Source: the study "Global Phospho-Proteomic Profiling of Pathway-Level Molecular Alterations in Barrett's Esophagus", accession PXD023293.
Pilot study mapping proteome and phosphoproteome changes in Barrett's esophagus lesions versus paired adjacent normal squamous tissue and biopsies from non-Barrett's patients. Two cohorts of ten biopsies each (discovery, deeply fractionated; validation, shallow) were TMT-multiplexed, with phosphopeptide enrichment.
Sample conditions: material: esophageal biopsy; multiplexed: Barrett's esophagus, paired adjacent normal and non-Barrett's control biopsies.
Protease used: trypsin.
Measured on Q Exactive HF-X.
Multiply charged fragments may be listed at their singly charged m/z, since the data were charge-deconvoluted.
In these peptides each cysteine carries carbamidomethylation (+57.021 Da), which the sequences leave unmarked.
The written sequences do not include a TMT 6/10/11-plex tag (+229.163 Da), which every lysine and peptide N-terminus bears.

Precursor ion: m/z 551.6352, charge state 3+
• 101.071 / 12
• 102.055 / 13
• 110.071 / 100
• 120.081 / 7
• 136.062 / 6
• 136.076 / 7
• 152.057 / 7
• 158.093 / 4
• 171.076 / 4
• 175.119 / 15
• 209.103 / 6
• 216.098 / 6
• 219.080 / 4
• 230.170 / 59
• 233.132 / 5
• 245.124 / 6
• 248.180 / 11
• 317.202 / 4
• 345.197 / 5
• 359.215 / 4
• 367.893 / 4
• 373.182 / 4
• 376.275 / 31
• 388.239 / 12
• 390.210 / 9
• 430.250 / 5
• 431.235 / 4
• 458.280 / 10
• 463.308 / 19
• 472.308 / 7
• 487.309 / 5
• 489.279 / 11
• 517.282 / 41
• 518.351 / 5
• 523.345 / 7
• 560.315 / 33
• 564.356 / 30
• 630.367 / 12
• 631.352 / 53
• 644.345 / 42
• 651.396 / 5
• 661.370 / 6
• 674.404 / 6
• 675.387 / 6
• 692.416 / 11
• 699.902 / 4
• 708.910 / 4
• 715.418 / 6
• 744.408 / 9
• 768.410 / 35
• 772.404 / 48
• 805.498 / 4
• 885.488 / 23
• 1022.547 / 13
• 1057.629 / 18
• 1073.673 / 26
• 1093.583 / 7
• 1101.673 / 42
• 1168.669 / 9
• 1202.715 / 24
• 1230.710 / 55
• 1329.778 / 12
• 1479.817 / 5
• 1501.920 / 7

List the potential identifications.
1) DLADQLHAAVGASR: 0.99

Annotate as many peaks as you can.
175.12 is y1, 390.21 is y4, 489.28 is y5, 560.32 is y6, 631.35 is y7, 768.41 is y8, 345.20 is b1, 458.28 is b2, 644.35 is b4, 772.40 is b5, 885.49 is b6, 1022.55 is b7, 1093.58 is b8, 158.09 is y1-NH3, 245.12 is y2-NH3, 373.18 is y4-NH3, 317.20 is a1, 744.41 is a5, 209.10 is internal-HA, 216.10 is internal-GAS, 101.07 is immonium Q, 110.07 is immonium H, 230.17 is cleaved tag

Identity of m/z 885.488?
m/z 885.488 represents b6, namely the first 6 residues (DLADQL), charge 1+.

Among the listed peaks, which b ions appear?
b1, b2, b4, b5, b6, b7 and b8.